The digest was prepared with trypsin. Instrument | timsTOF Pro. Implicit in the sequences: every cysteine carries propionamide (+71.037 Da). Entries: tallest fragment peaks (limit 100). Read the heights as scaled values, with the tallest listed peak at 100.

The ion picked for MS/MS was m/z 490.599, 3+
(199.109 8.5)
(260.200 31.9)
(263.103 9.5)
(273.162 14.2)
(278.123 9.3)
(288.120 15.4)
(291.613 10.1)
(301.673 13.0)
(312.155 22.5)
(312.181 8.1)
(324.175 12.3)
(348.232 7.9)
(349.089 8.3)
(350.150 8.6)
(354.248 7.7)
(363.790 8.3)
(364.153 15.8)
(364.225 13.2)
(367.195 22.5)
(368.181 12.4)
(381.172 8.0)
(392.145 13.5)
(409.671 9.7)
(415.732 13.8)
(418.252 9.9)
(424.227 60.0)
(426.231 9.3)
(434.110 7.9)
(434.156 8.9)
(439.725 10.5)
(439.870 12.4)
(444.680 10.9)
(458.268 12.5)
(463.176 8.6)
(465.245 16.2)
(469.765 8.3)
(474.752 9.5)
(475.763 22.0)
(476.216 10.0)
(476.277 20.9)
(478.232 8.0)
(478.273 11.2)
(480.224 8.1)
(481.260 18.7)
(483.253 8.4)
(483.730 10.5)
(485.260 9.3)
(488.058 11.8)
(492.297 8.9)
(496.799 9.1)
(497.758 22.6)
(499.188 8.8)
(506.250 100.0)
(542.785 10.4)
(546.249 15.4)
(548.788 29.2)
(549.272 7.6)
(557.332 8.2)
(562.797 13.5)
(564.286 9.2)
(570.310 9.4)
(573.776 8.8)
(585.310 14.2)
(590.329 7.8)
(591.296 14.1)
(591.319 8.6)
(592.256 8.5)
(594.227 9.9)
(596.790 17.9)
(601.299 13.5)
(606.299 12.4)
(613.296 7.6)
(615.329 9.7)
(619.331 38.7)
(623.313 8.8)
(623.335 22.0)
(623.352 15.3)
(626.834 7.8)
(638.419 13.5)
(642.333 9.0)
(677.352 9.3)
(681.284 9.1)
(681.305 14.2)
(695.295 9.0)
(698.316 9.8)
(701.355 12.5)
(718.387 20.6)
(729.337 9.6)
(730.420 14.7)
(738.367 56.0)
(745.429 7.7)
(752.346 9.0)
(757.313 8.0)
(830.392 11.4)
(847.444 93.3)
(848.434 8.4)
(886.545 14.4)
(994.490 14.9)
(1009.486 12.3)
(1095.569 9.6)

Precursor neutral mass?
Neutral mass = 3 × (m/z − 1.00728) = 1468.775 Da.

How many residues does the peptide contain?
A total of 12 residues.

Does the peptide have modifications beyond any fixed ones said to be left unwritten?
No, nothing to report.

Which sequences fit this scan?
- HRPDLLDFESLK | 0.99

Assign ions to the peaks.
260.200: y2, 476.277: y4, 623.335: y5, 738.367: y6, 426.231: y7^2, 506.250: b4, 619.331: b5, 847.444: b7, 424.227: b7^2, 497.758: b8^2, 458.268: y4-H2O, 596.790: b10-H2O^2, 364.153: FES internal, 392.145: DFE internal, 701.355: PDLLDF internal